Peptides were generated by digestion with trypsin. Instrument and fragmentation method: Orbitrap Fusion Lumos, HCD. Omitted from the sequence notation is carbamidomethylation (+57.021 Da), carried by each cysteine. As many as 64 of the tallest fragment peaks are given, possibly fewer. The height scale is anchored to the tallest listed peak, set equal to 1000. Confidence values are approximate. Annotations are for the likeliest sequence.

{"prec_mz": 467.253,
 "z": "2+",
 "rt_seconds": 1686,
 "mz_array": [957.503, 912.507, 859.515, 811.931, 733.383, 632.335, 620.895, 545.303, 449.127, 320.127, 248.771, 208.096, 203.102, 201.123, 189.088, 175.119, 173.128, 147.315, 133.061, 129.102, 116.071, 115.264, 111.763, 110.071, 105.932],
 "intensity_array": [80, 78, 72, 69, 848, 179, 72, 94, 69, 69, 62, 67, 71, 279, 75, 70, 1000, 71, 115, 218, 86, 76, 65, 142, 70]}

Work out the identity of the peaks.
[(175.119, "y1"), (545.303, "y4"), (632.335, "y5"), (733.383, "y6"), (201.123, "b2"), (173.128, "a2"), (189.088, "int(TS)")]

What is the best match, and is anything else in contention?
SITSQLER
Match confidence: almost certain, 99%

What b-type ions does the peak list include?
b2.

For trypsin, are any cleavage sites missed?
No site was missed.